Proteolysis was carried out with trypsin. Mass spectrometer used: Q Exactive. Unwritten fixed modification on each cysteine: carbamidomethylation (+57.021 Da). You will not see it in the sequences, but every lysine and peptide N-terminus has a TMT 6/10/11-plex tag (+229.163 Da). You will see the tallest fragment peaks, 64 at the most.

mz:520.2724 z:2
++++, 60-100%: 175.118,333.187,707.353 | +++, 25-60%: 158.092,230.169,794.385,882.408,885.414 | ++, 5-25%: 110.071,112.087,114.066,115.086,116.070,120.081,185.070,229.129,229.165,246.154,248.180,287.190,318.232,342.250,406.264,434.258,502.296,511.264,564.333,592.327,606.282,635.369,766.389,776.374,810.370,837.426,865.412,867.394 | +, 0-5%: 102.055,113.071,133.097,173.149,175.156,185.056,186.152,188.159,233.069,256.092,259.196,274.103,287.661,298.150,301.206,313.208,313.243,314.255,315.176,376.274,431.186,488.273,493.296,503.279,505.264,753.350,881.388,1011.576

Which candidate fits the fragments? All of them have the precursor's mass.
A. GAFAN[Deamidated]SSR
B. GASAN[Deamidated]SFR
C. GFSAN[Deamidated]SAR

C
Ion matches (b and y): 4 for A, 5 for B and 10 for C.

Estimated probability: 99%
Interpreted peaks:
- 112.087: immonium R-NH3
- 120.081: immonium F
- 158.092: y1-NH3
- 175.118: y1
- 229.129: y2-NH3
- 230.169: cleaved tag
- 246.154: y2
- 256.092: internal SAN[Deamidated]-H2O
- 259.196: a1
- 274.103: internal SAN[Deamidated]
- 287.190: b1
- 315.176: y3-H2O
- 333.187: y3
- 406.264: a2
- 431.186: y4-NH3
- 434.258: b2
- 493.296: a3
- 503.279: b3-H2O
- 511.264: p-H2O 2+
- 564.333: a4
- 592.327: b4
- 606.282: y6
- 707.353: b5
- 753.350: y7
- 766.389: a6
- 776.374: b6-H2O
- 794.385: b6